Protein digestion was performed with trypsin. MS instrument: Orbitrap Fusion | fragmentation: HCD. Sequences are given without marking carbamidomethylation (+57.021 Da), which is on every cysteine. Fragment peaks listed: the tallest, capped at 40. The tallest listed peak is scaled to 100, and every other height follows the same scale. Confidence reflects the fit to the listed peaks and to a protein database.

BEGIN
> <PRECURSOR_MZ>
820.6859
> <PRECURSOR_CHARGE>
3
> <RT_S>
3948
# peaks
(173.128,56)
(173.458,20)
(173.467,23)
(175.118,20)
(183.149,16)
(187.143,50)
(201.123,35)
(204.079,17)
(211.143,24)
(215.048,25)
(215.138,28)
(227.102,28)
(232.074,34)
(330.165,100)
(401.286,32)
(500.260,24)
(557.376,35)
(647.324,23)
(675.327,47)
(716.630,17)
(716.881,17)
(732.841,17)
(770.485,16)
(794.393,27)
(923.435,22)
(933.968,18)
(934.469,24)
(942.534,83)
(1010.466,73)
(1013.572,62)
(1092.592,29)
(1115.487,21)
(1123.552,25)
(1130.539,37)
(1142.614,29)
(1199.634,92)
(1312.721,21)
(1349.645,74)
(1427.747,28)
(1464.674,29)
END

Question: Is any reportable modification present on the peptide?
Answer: No reportable modification.

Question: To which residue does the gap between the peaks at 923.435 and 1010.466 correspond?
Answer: Peak-to-peak difference 87.031; matches serine (S), residue mass 87.032.

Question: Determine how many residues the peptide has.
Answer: Residues: 21.

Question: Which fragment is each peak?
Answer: 175.118 is y1 | 500.260 is y4 | 647.324 is y5 | 794.393 is y6 | 923.435 is y7 | 1010.466 is y8 | 1123.552 is y9 | 1349.645 is y11 | 675.327 is y11++ | 1464.674 is y12 | 732.841 is y12++ | 232.074 is b2 | 204.079 is a2

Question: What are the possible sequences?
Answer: ACSDNGYEVDPEISEFFSTHR (prob. 99%)
Probably mixed in: TLDLGEAGDNVGVLLR, charge 2, m/z 821.44; its peaks: 215.138 is b2 | 330.165 is b3 | 401.286 is y3 | 557.376 is y5 | 770.485 is y7 | 942.534 is y9 | 1013.572 is y10 | 1142.614 is y11 | 1199.634 is y12 | 1312.721 is y13 | 1427.747 is y14